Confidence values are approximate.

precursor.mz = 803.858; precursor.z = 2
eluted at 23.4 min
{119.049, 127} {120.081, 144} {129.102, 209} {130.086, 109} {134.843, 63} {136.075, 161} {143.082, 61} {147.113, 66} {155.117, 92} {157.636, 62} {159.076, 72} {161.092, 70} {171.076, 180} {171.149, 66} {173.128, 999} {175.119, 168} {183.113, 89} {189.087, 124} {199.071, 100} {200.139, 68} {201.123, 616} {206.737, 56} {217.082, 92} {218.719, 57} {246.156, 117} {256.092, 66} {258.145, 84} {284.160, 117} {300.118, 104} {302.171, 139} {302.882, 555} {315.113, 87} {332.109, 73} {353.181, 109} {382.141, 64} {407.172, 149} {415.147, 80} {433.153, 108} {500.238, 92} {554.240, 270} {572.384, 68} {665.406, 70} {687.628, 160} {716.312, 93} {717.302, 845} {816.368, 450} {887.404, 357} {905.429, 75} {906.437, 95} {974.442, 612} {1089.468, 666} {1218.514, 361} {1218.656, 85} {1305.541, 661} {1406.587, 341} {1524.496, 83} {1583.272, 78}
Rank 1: no confident match

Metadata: Species: Mus musculus. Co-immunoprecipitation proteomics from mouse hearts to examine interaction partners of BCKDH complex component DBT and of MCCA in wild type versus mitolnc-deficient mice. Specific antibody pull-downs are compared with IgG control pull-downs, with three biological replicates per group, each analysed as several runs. The sample: treatment: IgG control pull-down. Protease used: trypsin. For these measurements the instrument was Q Exactive and fragmentation was done by HCD.